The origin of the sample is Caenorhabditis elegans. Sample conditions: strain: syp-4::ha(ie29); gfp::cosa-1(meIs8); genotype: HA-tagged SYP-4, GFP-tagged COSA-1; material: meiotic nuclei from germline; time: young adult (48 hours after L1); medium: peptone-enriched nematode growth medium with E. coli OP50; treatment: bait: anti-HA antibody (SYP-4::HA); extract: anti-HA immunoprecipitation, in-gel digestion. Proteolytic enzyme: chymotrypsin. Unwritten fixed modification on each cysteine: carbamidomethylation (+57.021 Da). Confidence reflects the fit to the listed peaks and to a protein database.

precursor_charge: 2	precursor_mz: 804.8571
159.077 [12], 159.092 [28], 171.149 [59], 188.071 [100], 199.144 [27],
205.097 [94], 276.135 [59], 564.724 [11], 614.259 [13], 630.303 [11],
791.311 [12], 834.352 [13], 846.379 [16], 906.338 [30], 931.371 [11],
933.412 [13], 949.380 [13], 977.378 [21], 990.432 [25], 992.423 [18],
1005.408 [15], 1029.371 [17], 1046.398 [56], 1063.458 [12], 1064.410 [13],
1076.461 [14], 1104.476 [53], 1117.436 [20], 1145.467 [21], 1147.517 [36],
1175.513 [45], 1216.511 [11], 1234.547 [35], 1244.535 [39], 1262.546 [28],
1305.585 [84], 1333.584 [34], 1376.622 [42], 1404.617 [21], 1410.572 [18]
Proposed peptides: {"VVDCRESSGNASAAW": "high, 99%"}
Mods: only the fixed ones; Error: -0.1 ppm; Intensity explained: 65%; Bonds covered: 10 of 14; Species: Caenorhabditis elegans; Neutral mass: 1607.700 Da; Specificity: one end was not made by the enzyme; Order taken from the database: D3-R5, E6-S7
Ions assigned: 159.077 int AS | 159.092 imm(W) | 171.149 a2 | 199.144 b2 | 205.097 y1 | 276.135 y2 | 630.303 b5 | 846.379 b7 | 933.412 b8 | 990.432 b9 | 1104.476 b10 | 1147.517 a11 | 1175.513 b11 | 1234.547 a12 | 1244.535 b12-18 | 1262.546 b12 | 1305.585 a13 | 1333.584 b13 | 1376.622 a14 | 1404.617 b14 | 1410.572 y13